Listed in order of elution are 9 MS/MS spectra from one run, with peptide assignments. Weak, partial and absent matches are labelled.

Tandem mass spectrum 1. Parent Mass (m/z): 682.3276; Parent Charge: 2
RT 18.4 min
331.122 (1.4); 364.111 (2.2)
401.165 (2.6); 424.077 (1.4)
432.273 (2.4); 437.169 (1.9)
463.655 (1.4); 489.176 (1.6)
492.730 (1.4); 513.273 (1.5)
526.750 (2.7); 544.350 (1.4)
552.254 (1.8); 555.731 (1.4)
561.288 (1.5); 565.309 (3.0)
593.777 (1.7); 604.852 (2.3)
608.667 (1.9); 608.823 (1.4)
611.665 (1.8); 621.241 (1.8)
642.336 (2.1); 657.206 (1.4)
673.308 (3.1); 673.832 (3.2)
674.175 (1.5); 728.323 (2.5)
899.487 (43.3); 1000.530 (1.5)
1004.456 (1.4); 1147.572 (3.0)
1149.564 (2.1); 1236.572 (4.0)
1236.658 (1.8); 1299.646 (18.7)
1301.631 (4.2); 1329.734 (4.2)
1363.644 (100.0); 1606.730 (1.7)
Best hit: SEM[+15.9949]TPEELQKR (0.90)
Calculated monoisotopic mass: 1362.6449 Da
From protein: Small nuclear ribonucleoprotein Sm D2 (SNRPD2, P62316)
Neutral mass: 1362.641 Da
Peak annotations:
m/z 364.111: b3
m/z 401.165: b4-CH4SO
m/z 544.350: y4
m/z 673.308: precursor-H2O^2+
m/z 899.487: y7
m/z 1000.530: y8
m/z 1147.572: y9
m/z 1363.644: precursor

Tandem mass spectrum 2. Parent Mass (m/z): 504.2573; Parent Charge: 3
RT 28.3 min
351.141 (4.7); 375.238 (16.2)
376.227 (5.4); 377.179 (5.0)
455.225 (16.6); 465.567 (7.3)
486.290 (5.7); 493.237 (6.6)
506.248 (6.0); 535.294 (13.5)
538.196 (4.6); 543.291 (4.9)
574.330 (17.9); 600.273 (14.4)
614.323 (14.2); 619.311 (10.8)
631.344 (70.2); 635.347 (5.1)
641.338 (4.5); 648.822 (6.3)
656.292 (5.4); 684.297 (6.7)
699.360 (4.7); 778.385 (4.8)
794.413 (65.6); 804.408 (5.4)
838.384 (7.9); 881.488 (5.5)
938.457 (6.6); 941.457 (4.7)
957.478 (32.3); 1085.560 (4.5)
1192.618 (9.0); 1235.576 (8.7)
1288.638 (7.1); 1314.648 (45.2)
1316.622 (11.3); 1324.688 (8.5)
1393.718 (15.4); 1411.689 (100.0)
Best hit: VPNDKYYGAQTVR (0.99)
Calculated monoisotopic mass: 1509.7576 Da
From protein: Fumarate hydratase, mitochondrial (FH, P07954)
Neutral mass: 1509.750 Da
Peak annotations:
m/z 375.238: y3
m/z 455.225: int(KYY)
m/z 543.291: y9^2+
m/z 574.330: y5
m/z 614.323: y6-NH3
m/z 631.344: y6
m/z 648.822: y11-H2O^2+
m/z 699.360: b6-H2O
m/z 794.413: y7
m/z 957.478: y8
m/z 1085.560: y9
m/z 1314.648: y11
m/z 1411.689: y12

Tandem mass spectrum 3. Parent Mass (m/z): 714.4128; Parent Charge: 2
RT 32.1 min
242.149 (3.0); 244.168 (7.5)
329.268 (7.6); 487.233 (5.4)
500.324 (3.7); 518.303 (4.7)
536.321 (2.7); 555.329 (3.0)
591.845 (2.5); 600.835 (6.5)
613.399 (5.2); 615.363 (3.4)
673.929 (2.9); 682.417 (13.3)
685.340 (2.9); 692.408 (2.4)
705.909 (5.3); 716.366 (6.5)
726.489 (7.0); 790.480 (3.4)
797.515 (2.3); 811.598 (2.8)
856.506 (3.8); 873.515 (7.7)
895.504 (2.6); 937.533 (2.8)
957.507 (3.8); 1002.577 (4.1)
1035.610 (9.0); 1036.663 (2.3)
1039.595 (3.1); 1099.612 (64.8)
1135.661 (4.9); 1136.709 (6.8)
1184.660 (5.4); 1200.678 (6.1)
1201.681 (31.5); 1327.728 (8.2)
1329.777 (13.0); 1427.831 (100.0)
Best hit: VKTPEM[+15.9949]IIQKPK (0.99)
Calculated monoisotopic mass: 1426.8218 Da
From protein: Neuroblast differentiation-associated protein AHNAK (AHNAK, Q09666)
Neutral mass: 1426.811 Da
Peak annotations:
m/z 244.168: y2
m/z 500.324: y4
m/z 600.835: y10^2+
m/z 613.399: y5
m/z 682.417: precursor-CH4SO^2+
m/z 705.909: precursor-NH3^2+
m/z 726.489: y6
m/z 856.506: y7-NH3
m/z 873.515: y7
m/z 1002.577: y8
m/z 1099.612: y9
m/z 1184.660: b10
m/z 1200.678: y10
m/z 1427.831: precursor

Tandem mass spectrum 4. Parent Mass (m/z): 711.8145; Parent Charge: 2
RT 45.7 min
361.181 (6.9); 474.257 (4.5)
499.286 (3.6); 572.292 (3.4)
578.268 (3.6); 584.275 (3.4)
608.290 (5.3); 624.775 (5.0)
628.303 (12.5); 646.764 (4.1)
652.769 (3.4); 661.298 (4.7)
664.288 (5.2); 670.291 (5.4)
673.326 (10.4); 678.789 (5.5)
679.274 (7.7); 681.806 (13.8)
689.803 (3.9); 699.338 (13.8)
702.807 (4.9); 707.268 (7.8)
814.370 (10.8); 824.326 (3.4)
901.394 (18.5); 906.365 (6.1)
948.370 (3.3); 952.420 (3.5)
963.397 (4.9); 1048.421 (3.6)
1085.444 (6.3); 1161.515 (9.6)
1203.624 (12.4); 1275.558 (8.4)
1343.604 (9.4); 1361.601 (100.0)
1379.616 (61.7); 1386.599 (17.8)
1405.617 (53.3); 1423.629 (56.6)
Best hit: FNLM[+15.9949]SDAPGDSPR (0.99)
Calculated monoisotopic mass: 1421.6245 Da
From protein: Protocadherin-1 (PCDH1, Q08174)
Neutral mass: 1421.614 Da
Peak annotations:
m/z 628.303: y6
m/z 699.338: y7
m/z 702.807: precursor-H2O^2+
m/z 707.268: b6-NH3
m/z 814.370: y8
m/z 901.394: y9
m/z 1048.421: y10
m/z 1161.515: y11
m/z 1275.558: y12

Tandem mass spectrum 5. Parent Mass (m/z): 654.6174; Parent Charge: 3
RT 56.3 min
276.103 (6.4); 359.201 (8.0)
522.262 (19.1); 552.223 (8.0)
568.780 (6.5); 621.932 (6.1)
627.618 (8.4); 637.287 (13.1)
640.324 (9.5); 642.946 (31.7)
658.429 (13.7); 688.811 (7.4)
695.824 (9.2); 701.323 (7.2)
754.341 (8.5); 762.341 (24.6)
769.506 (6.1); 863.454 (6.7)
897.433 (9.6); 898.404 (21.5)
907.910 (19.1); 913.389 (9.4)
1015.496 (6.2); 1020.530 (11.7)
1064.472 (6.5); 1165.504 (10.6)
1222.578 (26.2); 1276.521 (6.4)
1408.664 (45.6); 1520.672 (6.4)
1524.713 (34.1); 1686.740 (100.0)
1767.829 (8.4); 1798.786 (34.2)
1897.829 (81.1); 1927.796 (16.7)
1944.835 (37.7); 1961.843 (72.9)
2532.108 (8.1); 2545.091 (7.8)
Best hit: M[+15.9949]QYDWSDRNLDYPSR (0.99)
Calculated monoisotopic mass: 1960.8374 Da
From protein: Periplakin (PPL, O60437)
Neutral mass: 1960.830 Da
Peak annotations:
m/z 276.103: b2
m/z 359.201: y3
m/z 522.262: y4
m/z 637.287: y5
m/z 695.824: y11-H2O^2+
m/z 762.341: y12^2+
m/z 907.910: y14^2+
m/z 1020.530: y8
m/z 1222.578: y10
m/z 1408.664: y11
m/z 1686.740: y13
m/z 1961.843: precursor

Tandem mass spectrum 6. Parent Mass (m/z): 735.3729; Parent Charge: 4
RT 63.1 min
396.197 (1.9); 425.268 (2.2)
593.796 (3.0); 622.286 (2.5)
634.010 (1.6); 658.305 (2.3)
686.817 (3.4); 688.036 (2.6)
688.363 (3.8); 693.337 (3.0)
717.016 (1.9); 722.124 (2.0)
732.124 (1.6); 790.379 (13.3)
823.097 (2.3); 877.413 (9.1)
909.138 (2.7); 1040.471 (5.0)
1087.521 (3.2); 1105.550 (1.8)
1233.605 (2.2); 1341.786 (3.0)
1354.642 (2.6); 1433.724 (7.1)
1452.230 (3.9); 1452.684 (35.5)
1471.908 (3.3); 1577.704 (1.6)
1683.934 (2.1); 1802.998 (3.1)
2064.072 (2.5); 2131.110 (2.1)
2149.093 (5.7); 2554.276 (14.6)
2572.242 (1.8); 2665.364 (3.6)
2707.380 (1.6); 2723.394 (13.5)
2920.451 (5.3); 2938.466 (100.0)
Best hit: SQGLSGDKTSGFRPIAKPAYSPASWSSR (0.60)
Neutral mass: 2937.462 Da
Peak annotations:
m/z 622.286: y5
m/z 688.036: b20^3+
m/z 693.337: y6
m/z 790.379: y7
m/z 877.413: y8
m/z 1040.471: y9
m/z 2131.110: b21-H2O
m/z 2149.093: b21
m/z 2723.394: y26
m/z 2938.466: precursor

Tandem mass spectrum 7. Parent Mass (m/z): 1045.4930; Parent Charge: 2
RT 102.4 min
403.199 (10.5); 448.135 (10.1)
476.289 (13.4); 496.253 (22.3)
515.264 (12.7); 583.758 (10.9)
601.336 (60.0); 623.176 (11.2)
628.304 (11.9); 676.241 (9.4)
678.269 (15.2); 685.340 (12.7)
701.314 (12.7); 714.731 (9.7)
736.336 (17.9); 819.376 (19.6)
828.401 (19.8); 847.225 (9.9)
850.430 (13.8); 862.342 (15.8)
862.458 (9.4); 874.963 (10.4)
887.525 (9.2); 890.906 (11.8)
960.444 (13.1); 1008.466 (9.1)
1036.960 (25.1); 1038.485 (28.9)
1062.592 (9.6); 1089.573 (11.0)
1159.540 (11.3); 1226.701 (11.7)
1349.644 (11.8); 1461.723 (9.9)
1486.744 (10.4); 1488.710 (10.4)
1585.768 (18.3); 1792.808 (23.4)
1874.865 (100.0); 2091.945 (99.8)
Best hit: SQPWDLTPM[+15.9949]LSSSEPWGR (0.60)
Neutral mass: 2088.971 Da
Peak annotations:
m/z 515.264: y4
m/z 828.401: b7
m/z 1036.960: precursor-NH3^2+
m/z 1874.865: y16

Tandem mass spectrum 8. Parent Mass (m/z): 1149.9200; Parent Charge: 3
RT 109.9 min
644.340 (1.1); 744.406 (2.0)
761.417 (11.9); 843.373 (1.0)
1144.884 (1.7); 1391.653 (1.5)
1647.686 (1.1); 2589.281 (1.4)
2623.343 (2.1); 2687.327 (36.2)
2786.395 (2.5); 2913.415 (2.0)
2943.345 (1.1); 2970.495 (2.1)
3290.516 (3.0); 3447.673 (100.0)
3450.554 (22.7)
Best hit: YSIIGQVPPSPTLFSM[+15.9949]HPTTGVITTTSSQLDR (0.60)
Neutral mass: 3446.738 Da
Peak annotations:
m/z 644.340: b6-H2O
m/z 744.406: b7-NH3
m/z 761.417: b7
m/z 2623.343: y25-CH4SO
m/z 2687.327: y25
m/z 2786.395: y26

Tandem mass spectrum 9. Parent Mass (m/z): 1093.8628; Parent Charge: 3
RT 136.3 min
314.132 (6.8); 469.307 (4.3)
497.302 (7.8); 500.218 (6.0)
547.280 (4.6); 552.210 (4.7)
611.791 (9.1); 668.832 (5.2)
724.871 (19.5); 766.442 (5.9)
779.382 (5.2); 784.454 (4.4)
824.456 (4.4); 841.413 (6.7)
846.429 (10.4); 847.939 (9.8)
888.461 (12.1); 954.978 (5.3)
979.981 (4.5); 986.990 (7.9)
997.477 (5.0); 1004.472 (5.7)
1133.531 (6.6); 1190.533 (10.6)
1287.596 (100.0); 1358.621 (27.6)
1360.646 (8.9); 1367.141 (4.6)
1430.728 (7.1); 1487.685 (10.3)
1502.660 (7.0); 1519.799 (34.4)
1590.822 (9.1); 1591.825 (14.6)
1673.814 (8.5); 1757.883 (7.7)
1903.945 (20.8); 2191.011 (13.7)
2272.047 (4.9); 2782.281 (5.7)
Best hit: ALALGASTVM[+15.9949]M[+15.9949]GSLLAATTEAPGEYFFSDGIR (0.90)
Calculated monoisotopic mass: 3278.5839 Da
From protein: Inosine-5'-monophosphate dehydrogenase 2 (IMPDH2, P12268)
Neutral mass: 3278.567 Da
Peak annotations:
m/z 497.302: b6
m/z 547.280: y5
m/z 766.442: b9-H2O
m/z 784.454: b9
m/z 841.413: y7
m/z 1004.472: y8
m/z 1133.531: y9
m/z 1190.533: y10
m/z 1287.596: y11
m/z 1358.621: y12
m/z 1430.728: b15-H2O
m/z 1487.685: y13
m/z 1519.799: b16
m/z 1590.822: b17
m/z 1591.825: b17 isotope
m/z 1903.945: b20-H2O

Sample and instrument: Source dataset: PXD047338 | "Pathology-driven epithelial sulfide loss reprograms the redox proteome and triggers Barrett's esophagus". Sample species: Homo sapiens. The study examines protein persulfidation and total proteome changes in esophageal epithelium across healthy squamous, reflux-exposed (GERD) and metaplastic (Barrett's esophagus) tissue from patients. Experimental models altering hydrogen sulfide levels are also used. Sample conditions: material: esophageal biopsy. Proteolysis was carried out with trypsin. Measured on timsTOF Pro 2.